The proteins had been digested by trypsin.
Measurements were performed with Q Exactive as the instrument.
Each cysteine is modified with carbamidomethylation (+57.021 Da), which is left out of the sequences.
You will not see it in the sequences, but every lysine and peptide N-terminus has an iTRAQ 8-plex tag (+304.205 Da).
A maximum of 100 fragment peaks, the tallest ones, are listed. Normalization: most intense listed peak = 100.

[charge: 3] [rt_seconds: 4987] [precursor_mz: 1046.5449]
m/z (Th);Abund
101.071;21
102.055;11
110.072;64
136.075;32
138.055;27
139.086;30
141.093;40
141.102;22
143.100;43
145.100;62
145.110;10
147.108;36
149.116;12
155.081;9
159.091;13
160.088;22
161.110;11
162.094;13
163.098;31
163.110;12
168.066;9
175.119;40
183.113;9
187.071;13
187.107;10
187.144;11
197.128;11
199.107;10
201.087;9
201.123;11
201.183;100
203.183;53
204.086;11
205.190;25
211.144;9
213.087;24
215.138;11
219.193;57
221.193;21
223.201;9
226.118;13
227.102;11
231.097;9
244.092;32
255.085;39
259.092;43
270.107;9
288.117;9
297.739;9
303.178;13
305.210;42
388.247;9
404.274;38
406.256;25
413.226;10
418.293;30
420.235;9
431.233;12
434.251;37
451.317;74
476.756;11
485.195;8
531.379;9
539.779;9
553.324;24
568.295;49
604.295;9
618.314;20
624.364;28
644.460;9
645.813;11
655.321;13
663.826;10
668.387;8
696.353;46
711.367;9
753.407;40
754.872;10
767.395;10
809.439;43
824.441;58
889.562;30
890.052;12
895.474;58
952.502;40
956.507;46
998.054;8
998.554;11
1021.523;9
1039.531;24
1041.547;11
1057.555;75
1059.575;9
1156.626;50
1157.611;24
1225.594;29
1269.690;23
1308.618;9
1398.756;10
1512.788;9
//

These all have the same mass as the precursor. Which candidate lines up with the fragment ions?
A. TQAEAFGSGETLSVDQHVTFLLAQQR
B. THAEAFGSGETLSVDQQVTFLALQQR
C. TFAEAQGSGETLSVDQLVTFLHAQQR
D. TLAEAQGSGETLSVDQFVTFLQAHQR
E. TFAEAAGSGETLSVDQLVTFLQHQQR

Answer: E (TFAEAAGSGETLSVDQLVTFLQHQQR).

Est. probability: 99%
Assigned peaks:
immonium Q 101.071
immonium E 102.055
immonium H 110.072
y1 175.119
internal GET-H2O 270.107
internal GET 288.117
y2 303.178
whole tag 305.210
b1 406.256
y3-H2O 413.226
y3 431.233
b2 553.324
y4 568.295
b3 624.364
y5 696.353
b4 753.407
y6 809.439
b5 824.441
b6 895.474
b7 952.502
y7 956.507
y17 2+ 1021.523
b8 1039.531
y18-NH3 2+ 1041.547
y8 1057.555
y9 1156.626
y21 2+ 1157.611
b10 1225.594
y10 1269.690
b11-H2O 1308.618
y12 1512.788